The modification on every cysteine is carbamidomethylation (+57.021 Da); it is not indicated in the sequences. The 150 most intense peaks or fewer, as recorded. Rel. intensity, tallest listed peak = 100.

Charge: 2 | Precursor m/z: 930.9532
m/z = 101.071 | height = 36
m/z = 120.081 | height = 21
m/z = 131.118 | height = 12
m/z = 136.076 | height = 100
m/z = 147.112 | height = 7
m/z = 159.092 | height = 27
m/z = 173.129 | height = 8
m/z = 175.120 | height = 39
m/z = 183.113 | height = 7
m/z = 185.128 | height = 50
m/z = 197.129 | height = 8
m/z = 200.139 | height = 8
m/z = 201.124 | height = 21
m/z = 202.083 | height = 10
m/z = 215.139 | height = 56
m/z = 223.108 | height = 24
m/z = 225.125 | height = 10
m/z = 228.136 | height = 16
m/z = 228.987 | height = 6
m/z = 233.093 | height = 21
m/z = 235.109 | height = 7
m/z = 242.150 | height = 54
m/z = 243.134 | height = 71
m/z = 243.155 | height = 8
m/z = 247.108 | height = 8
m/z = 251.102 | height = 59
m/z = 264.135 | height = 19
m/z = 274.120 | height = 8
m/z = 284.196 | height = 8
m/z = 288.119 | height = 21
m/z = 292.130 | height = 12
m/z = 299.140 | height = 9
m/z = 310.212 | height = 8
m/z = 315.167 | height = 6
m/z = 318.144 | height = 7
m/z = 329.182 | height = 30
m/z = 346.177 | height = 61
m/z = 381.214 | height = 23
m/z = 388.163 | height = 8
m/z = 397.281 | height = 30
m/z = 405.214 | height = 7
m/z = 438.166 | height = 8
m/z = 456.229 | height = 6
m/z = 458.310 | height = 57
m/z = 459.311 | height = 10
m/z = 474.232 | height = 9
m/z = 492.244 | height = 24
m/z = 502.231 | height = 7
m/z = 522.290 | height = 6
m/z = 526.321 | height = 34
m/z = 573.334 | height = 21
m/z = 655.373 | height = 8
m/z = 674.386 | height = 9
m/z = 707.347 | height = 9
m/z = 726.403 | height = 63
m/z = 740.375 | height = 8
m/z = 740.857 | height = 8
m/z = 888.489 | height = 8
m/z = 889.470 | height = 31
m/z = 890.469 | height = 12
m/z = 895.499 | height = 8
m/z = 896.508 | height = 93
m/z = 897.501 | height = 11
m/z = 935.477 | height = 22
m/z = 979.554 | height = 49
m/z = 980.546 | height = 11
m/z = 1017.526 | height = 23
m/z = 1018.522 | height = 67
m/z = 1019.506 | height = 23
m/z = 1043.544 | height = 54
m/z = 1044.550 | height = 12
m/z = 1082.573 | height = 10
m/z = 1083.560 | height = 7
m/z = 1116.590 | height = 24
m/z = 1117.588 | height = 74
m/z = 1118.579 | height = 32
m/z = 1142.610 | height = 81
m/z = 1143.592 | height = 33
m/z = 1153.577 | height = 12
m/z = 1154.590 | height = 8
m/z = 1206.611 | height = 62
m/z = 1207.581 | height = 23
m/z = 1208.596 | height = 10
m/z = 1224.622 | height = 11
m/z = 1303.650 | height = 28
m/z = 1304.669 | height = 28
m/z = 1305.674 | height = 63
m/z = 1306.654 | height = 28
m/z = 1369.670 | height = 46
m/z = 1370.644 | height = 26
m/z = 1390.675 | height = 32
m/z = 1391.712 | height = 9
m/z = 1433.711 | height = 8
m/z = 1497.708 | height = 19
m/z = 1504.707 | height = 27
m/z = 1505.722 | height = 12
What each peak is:
185.128	y1
284.196	y2
397.281	y3
526.321	y4
655.373	y5
726.403	y6
896.508	y8
1043.544	y9
1206.611	y10
1369.670	y11
1497.708	y12
251.102	b2
492.244	b4
1142.610	y10-64
1305.674	y11-64
740.375	y12-18^2
740.857	y12-17^2
233.093	b2-18
346.177	b3-18
474.232	b4-18
223.108	a2
242.150	int GLA
329.182	int SLQ
405.214	int LQY
101.071	Q immonium
136.076	Y immonium
243.155	int GLA 13C
1044.550	y9 13C
Proposed sequence: YSLQYYM[+15.9949]GLAEELVR[+10.0083] [good]
Modified residues: oxidation on M7 and a heavy SILAC label on R15; Chemical formula: C78[13C]6H127N15[15N]4O26S; Error: -4.5 ppm; Bond coverage: 12 of 14; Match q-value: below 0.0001; Source protein: Pyruvate carboxylase, mitochondrial (PC, P11498); Neutral mass: 1859.892 Da; Residues whose order the peaks leave open: Y1-S2, G8-L9

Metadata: The study looks for host proteins near annexin A3 (ANXA3) in hepatitis C virus-infected hepatoma cells, using BioID2 proximity labeling with SILAC quantification. ANXA3-BioID2 or BioID2-only cells, HCV-infected or uninfected, were biotin-labeled. Experimental condition: organism: Homo sapiens; hepatitis C virus; strain: Huh7.5; material: cell lysate streptavidin pull-down; extract: biotinylated proteins, streptavidin enrichment, in-gel trypsin digest. Digestion was done with trypsin. The fragmentation method was HCD, and the measurements were made on Q Exactive.